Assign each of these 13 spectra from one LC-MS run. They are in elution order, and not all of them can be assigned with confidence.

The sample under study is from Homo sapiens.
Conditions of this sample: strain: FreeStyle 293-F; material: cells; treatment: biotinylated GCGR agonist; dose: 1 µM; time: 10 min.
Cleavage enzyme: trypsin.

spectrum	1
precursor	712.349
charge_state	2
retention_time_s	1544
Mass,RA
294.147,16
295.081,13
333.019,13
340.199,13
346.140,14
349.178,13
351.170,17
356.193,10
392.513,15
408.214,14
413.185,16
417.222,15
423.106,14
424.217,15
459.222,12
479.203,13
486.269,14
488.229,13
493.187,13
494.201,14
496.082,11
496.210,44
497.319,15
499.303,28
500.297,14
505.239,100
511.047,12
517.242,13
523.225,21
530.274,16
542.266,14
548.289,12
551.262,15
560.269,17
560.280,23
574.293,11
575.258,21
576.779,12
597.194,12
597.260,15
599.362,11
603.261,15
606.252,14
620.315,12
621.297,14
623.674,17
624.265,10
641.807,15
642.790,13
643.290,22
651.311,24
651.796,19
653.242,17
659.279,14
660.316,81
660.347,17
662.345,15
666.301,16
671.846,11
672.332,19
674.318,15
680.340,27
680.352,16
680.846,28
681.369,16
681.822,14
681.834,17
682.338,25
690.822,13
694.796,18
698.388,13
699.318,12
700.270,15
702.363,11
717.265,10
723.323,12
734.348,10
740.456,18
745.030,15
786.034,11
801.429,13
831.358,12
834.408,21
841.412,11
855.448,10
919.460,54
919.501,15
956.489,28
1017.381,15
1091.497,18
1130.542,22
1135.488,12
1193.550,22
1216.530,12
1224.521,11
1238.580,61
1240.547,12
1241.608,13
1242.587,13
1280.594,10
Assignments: 294.147 y2; 496.210 y4; 624.265 y5; 723.323 y6; 919.460 y8; 1091.497 y10; 1238.580 y11; 505.239 b4; 1130.542 b10; 560.269 y5-CH4SO; 606.252 y5-H2O
Assignment: (+57.02)-KFGDPVVQSDM(+15.99)K - strong

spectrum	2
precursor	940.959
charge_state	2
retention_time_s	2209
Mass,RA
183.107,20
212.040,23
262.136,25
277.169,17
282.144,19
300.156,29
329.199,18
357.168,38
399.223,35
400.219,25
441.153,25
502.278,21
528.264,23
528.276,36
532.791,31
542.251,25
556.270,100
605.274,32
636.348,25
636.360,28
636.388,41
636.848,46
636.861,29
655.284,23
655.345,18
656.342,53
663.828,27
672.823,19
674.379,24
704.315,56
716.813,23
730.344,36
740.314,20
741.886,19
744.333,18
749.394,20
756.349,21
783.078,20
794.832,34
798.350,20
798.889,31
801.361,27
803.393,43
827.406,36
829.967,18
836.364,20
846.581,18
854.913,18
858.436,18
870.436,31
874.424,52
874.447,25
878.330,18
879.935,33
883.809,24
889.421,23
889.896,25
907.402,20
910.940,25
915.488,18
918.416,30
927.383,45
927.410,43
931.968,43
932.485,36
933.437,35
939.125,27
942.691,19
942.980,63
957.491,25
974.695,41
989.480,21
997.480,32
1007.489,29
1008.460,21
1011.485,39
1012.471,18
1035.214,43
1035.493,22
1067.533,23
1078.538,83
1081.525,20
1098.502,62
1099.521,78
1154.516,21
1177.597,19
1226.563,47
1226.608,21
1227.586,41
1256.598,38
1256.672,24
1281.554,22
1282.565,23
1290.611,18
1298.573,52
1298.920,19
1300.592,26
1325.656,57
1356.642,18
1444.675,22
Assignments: nothing assigned
Assignment: not identified

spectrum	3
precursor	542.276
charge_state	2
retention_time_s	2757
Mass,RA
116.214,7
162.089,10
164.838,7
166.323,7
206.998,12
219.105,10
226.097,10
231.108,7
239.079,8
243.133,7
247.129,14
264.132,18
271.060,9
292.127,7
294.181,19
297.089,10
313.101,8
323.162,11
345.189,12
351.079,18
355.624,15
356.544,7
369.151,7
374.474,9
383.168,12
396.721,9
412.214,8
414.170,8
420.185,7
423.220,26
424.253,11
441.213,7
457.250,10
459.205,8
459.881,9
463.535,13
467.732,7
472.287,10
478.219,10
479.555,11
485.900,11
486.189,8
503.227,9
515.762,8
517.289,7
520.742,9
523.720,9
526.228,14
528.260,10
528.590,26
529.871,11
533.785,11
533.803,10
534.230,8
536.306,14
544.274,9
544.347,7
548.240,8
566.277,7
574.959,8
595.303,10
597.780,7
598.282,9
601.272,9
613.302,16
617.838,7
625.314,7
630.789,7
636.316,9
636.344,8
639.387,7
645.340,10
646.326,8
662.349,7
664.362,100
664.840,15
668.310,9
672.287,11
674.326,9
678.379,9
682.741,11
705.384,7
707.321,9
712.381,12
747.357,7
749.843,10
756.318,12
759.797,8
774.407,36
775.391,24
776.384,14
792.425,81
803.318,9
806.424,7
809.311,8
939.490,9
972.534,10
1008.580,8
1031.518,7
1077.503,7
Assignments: 294.181 y2; 423.220 y3; 536.306 y4; 664.362 y6; 792.425 y7; 396.721 y7^2; 939.490 y8; 292.127 b2; 420.185 b3; 548.240 b5; 774.407 y7-H2O; 775.391 y7-NH3; 459.205 b4-H2O; 264.132 a2
Assignment: (+57.02)-SFQGALEFK - strong

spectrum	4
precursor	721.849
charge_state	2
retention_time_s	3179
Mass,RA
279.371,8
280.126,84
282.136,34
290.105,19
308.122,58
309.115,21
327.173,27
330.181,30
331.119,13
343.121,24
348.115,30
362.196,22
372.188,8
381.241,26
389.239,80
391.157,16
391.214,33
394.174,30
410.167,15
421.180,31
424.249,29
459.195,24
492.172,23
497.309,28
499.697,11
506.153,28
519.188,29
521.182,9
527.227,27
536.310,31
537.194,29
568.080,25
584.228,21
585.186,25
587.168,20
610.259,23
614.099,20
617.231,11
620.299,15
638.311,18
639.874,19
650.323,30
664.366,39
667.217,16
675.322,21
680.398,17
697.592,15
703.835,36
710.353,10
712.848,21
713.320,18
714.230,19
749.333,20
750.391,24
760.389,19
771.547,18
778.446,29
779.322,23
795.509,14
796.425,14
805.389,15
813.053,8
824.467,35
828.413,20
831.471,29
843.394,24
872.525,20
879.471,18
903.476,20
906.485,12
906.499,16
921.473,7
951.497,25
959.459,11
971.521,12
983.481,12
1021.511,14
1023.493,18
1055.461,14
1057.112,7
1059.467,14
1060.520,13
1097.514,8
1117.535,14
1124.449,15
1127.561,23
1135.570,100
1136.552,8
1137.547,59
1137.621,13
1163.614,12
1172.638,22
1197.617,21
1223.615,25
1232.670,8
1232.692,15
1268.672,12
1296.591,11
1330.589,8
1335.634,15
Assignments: 389.239 y3; 536.310 y4; 664.366 y5; 906.499 y7; 1021.511 y8; 1135.570 y9; 308.122 b2; 537.194 b4; 779.322 b6; 1296.591 b10; 1117.535 y9-H2O; 519.188 b4-H2O; 280.126 a2; 394.174 a3; 712.848 precursor-H2O^2; 713.320 precursor-NH3^2
Assignment: (+57.02)-SYNDELQFLEK - very weak

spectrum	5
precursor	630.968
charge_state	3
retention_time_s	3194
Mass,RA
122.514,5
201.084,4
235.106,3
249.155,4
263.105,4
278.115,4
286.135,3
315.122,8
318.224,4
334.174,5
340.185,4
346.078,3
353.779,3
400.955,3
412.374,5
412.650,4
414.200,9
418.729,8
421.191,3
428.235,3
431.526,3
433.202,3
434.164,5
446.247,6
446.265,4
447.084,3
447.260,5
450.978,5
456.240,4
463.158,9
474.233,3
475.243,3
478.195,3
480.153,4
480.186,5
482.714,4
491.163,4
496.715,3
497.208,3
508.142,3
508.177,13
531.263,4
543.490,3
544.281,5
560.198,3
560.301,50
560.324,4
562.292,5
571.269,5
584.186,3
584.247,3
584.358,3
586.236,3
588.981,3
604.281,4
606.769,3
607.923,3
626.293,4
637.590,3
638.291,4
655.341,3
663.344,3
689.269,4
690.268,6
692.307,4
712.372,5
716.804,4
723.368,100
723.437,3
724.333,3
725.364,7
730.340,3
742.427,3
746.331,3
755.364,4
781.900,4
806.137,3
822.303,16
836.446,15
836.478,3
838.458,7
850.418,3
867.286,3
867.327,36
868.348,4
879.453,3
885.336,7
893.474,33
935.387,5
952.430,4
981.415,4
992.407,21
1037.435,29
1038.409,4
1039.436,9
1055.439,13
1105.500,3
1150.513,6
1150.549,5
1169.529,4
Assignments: 446.265 y4; 560.301 y5; 723.368 y6; 836.446 y7; 418.729 y7^2; 893.474 y8; 885.336 b7; 1055.439 b9; 508.177 b4-H2O; 867.327 b7-H2O; 434.164 b7-H2O^2; 1037.435 b9-H2O; 1150.513 b10-H2O; 278.115 YN internal; 334.174 GLY internal; 414.200 NEAV internal; 447.260 LGLY internal; 478.195 YNEA internal
Assignment: (+57.02)-EDSHPFDLGLYNEAVK - very weak; or EDSH(+57.02)PFDLGLYNEAVK - very weak
These differ only in where the modification sits.

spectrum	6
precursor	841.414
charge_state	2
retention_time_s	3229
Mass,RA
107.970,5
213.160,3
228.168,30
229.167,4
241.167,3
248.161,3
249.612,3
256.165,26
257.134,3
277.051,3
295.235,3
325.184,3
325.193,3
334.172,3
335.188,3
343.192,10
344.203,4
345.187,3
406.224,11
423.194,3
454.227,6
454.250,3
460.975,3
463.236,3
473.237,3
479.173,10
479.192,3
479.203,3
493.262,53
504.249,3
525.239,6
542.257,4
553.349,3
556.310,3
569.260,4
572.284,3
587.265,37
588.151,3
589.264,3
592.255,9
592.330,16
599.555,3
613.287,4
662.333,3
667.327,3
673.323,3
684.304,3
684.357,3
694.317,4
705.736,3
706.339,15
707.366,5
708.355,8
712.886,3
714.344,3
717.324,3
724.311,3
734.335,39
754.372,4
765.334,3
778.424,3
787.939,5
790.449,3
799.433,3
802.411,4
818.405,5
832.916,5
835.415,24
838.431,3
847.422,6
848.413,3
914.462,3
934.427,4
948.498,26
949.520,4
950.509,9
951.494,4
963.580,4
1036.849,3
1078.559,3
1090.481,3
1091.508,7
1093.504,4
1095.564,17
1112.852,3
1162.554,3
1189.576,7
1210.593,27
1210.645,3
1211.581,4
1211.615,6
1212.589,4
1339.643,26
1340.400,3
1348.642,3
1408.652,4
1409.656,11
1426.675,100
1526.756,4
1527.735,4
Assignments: 248.161 y2; 335.188 y3; 406.224 y4; 493.262 y5; 592.330 y6; 707.366 y7; 835.415 y8; 948.498 y9; 1095.564 y10; 1210.593 y11; 1339.643 y12; 1426.675 y13; 256.165 b2; 343.192 b3; 587.265 b5; 734.335 b6; 847.422 b7; 1189.576 b10; 1408.652 y13-H2O; 1409.656 y13-NH3; 754.372 y14-H2O^2; 325.184 b3-H2O; 454.227 b4-H2O; 569.260 b5-H2O; 228.168 a2; 706.339 a6; 832.916 precursor-NH3^2; 479.173 SEDF internal; 504.249 DFLQ internal
Assignment: (+57.02)-VVSEDFLQDVSASTK - moderate

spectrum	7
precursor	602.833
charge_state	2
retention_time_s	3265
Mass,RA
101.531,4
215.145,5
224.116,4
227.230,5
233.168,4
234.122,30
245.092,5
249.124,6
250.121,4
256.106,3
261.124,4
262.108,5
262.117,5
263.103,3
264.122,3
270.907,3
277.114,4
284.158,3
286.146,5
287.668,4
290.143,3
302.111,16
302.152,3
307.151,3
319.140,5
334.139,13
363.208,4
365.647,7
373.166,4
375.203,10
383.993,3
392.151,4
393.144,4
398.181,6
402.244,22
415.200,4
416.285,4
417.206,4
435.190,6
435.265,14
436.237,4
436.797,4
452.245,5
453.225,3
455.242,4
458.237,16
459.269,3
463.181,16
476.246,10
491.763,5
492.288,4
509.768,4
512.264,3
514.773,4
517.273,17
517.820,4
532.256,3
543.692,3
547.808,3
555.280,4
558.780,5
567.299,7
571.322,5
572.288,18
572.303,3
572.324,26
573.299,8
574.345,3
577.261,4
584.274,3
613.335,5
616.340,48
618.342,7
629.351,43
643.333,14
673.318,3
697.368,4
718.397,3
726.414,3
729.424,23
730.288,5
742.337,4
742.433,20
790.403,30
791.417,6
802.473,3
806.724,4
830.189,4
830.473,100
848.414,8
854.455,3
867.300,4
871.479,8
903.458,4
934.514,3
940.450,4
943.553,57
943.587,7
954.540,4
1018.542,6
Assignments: 402.244 y3; 517.273 y4; 616.340 y5; 729.424 y6; 830.473 y7; 943.553 y8; 262.117 b2; 375.203 b3; 476.246 b4; 286.146 y2-NH3; 458.237 b4-H2O; 571.322 b5-H2O; 234.122 a2
Assignment: (+57.02)-GFITIVDVQR - moderate

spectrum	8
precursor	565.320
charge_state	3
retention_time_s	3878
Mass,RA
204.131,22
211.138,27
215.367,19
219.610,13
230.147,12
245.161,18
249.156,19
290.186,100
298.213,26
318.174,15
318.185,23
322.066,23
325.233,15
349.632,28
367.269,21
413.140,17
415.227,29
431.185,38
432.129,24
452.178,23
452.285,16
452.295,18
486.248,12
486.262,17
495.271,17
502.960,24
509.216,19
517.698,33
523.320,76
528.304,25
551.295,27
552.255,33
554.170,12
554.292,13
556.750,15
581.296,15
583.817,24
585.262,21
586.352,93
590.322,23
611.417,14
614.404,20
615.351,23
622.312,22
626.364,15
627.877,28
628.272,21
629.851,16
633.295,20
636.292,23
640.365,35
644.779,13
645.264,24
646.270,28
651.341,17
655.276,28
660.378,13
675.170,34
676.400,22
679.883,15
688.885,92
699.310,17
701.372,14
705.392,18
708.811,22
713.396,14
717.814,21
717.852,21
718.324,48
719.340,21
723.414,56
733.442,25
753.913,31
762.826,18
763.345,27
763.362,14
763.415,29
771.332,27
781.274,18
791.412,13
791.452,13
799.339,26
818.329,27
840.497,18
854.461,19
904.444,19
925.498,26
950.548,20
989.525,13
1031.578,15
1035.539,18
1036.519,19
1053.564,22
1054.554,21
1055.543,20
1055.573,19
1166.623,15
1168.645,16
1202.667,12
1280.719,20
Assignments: 204.131 y2; 586.352 y6; 723.414 y7; 854.461 y8; 925.498 y9; 1053.564 y10; 1166.623 y11; 583.817 y11^2; 640.365 y12^2; 688.885 y13^2; 318.185 b2; 415.227 b3; 840.497 b7; 705.392 y7-H2O; 1035.539 y10-H2O; 1036.519 y10-NH3; 679.883 y13-H2O^2; 753.913 y14-NH3^2; 290.186 a2; 452.285 PLIQ internal; 523.320 PLIQA internal
Assignment: (+57.02)-LFPLIQAMHPTLAGK - moderate

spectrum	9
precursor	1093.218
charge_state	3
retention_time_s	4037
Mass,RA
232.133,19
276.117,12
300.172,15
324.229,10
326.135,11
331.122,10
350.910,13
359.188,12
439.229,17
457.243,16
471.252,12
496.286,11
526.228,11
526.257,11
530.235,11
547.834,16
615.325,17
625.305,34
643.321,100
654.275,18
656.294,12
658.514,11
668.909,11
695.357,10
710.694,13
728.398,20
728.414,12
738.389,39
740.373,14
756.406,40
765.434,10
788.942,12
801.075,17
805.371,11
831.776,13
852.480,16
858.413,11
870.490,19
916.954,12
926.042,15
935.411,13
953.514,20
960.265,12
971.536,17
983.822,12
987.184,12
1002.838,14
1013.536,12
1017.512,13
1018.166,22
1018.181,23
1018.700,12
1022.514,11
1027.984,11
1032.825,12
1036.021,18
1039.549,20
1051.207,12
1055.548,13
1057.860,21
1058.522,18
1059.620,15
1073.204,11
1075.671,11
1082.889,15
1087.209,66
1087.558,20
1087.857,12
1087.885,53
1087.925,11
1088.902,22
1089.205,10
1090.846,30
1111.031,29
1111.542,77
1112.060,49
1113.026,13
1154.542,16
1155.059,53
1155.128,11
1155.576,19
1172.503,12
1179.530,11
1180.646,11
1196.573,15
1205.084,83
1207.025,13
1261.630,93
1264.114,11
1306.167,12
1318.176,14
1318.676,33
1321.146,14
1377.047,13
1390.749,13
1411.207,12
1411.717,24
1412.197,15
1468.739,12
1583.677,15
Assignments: 496.286 y4; 805.371 y6; 1390.749 y12; 916.954 y16^2; 1111.031 y20^2; 1154.542 y21^2; 1205.084 y22^2; 1261.630 y23^2; 1318.176 y24^2; 1411.207 y25^2; 1017.512 y27^3; 457.243 b4; 643.321 b5; 756.406 b6; 1196.573 y22-NH3^2; 439.229 b4-H2O; 625.305 b5-H2O; 738.389 b6-H2O; 953.514 b8-NH3; 1039.549 b9-H2O; 615.325 a5; 728.414 a6; 1087.209 precursor-H2O^3; 1087.558 precursor-NH3^3; 530.235 NTQW internal; 1087.885 precursor-NH3^3+i; 1318.676 y24^2+i; 1411.717 y25^2+i
Assignment: INTQWLLTSGTTEANAWKSTLVGH(+57.02)DTFTK - very weak; or INTQWLLTSGTTEANAWKSTLVGHD(+57.02)TFTK - very weak
These differ only in where the modification sits.

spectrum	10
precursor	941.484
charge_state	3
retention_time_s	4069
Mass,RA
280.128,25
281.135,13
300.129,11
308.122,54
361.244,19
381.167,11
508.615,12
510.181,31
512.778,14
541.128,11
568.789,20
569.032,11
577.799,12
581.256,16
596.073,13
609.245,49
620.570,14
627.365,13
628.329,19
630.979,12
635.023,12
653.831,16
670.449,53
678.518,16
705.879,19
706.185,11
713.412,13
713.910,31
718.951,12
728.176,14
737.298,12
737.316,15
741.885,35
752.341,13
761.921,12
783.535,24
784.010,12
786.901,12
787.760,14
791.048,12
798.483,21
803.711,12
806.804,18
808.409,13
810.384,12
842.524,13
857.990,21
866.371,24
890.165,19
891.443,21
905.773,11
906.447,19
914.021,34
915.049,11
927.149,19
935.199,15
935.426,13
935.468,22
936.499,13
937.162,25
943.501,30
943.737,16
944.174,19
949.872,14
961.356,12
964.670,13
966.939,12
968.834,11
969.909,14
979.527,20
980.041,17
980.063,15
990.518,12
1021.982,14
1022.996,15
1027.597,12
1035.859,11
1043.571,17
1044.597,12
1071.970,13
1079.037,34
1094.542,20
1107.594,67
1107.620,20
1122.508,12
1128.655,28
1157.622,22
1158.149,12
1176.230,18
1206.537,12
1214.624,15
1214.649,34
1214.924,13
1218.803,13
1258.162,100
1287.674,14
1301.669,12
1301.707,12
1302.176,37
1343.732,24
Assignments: 798.483 y8; 627.365 y12^2; 713.412 y14^2; 1043.571 y20^2; 1107.594 y21^2; 1214.649 y23^2; 1258.162 y24^2; 1301.669 y25^2; 308.122 b2; 510.181 b4; 609.245 b5; 737.316 b6; 1206.537 b10-NH3; 280.128 a2; 581.256 a5; 935.468 precursor-H2O^3; 1302.176 y25^2+i
Assignment: (+57.02)-YSSDVQEMILSSATADRIPIAVSGVR - very weak

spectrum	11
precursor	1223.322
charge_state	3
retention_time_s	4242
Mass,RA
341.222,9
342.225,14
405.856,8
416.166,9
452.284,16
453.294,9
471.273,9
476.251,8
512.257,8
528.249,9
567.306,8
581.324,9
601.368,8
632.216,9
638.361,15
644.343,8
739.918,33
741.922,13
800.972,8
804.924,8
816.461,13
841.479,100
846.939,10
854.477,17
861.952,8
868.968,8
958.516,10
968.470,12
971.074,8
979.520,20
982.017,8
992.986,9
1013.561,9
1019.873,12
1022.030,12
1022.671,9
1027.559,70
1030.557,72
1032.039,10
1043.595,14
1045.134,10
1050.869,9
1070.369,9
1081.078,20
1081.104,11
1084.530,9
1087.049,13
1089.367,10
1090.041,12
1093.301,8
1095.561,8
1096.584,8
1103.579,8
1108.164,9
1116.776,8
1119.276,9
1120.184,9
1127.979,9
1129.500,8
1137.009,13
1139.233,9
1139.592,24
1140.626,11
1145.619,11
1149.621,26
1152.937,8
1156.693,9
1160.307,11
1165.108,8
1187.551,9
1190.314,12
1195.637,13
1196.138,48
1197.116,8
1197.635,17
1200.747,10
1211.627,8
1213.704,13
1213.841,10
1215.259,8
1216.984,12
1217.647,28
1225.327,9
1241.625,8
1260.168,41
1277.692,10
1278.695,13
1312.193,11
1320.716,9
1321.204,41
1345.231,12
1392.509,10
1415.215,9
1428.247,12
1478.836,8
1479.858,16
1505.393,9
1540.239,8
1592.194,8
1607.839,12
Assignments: 841.479 y7; 1027.559 y8; 1140.626 y9; 1478.836 y12; 739.918 y12^2; 982.017 y16^2; 1030.557 y17^2; 1081.078 y18^2; 1195.637 y20^2; 341.222 b3; 601.368 b5; 816.461 b7; 979.520 b8; 1149.621 b10; 1277.692 b11; 1607.839 b14; 471.273 y4-NH3; 1022.030 y17-NH3^2; 1216.984 precursor-H2O^3; 452.284 PIQI internal; 476.251 FLNT internal; 638.361 PIQIW internal; 1196.138 y20^2+i; 1278.695 b11+i
Assignment: LQVFLNTYGIQTQTPQQVEPIQIWPQQELVK selected as M+1 - strong

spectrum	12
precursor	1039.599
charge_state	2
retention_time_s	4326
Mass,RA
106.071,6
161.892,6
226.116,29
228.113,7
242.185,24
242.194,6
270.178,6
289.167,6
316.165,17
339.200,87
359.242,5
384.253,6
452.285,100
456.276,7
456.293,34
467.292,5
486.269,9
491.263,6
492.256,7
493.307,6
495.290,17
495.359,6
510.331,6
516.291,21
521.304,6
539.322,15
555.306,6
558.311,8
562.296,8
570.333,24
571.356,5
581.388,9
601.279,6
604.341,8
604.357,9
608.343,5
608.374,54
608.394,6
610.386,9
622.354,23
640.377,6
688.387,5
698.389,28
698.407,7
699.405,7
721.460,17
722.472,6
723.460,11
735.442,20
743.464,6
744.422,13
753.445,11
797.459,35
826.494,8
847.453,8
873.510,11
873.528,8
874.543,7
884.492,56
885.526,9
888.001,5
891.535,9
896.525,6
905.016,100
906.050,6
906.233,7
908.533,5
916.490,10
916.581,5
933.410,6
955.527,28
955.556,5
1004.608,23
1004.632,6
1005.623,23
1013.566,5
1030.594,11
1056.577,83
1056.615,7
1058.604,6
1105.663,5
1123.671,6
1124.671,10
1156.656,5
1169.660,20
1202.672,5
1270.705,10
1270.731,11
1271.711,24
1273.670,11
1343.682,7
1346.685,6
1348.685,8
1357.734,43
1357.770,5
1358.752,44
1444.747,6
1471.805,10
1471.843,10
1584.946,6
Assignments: 359.242 y3; 456.293 y4; 570.333 y5; 698.389 y6; 797.459 y7; 884.492 y8; 955.527 y9; 1056.577 y10; 1169.660 y11; 1270.705 y12; 1357.734 y13; 905.016 y17^2; 270.178 b2; 495.290 b4; 608.374 b5; 721.460 b6; 1123.671 b10; 891.535 b8-H2O; 1004.608 b9-H2O; 1105.663 b10-H2O; 242.185 a2; 467.292 a4; 1030.594 precursor-H2O^2; 226.116 PQ internal; 339.200 LPQ internal; 452.285 LPQL internal
Assignment: (+57.02)-VLPQLISTITASVQNPALR - moderate

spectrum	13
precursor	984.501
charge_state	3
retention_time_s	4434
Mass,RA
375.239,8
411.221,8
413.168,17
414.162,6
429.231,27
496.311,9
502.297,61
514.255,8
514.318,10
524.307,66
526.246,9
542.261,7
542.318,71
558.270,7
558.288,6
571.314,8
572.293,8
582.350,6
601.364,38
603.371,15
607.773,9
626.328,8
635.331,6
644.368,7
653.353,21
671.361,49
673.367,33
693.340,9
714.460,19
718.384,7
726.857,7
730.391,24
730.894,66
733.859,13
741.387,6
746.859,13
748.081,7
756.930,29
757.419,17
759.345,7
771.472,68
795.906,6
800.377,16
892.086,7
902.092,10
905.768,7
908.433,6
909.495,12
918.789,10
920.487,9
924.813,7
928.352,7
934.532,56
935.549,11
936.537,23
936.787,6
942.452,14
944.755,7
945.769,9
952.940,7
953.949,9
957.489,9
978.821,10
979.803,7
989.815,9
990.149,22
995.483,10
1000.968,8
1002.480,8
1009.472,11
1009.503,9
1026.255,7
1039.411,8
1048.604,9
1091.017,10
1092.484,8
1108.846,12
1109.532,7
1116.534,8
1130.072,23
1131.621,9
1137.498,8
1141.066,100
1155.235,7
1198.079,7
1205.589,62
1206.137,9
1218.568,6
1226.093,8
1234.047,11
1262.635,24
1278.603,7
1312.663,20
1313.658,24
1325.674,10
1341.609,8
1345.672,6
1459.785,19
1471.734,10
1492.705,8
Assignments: nothing assigned
Assignment: no confident match